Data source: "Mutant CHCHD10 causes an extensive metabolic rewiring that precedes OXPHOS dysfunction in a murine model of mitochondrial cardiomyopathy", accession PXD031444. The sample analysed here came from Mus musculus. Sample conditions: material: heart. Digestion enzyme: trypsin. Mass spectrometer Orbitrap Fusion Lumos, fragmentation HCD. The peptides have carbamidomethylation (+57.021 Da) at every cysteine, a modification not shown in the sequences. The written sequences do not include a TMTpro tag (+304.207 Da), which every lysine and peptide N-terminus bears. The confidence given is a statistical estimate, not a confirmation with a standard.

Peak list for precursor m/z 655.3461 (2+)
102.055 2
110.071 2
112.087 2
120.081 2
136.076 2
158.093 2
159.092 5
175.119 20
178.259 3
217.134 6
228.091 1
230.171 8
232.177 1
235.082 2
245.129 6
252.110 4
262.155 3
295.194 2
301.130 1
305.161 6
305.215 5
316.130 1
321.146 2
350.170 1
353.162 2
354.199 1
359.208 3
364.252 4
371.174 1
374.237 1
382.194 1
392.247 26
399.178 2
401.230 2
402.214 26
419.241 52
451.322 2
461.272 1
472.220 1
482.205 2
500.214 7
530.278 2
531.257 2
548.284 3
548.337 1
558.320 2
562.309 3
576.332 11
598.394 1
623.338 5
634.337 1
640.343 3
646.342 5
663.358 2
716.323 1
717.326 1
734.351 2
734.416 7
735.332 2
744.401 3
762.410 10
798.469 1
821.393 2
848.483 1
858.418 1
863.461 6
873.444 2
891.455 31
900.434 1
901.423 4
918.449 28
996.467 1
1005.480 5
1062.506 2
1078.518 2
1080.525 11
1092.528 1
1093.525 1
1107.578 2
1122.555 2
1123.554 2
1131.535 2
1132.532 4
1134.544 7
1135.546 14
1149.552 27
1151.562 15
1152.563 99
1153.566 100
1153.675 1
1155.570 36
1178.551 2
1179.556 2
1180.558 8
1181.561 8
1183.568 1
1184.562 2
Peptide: SPSWEPFR, 99%
Mods: only the fixed ones
Formula: C55[13C]7H89N13[15N]2O16
Monoisotopic mass: 1308.6787 Da
Matched intensity: 39%
Protein: Heat shock protein beta-1 (Hspb1, P14602)
Neutral mass: 1308.678 Da
Fragment ions: immonium E at 102.055 | immonium R-NH3 at 112.087 | immonium F at 120.081 | y1-NH3 at 158.093 | immonium W at 159.092 | y1 at 175.119 | y2-NH3 at 305.161 | intact tag at 305.215 | int PSW-H2O at 353.162 | a1 at 364.252 | int PSW at 371.174 | b1 at 392.247 | y3-H2O at 401.230 | y3-NH3 at 402.214 | y3 at 419.241 | int PSWE at 500.214 | y4-H2O at 530.278 | y4-NH3 at 531.257 | y4 at 548.284 | a3 at 548.337 | b3-H2O at 558.320 | b3 at 576.332 | precursor-H2O^2 at 646.342 | a4 at 734.416 | b4-H2O at 744.401 | b4 at 762.410 | y6 at 821.393 | a5 at 863.461 | b5-H2O at 873.444 | b5 at 891.455 | y7-H2O at 900.434 | y7-NH3 at 901.423 | y7 at 918.449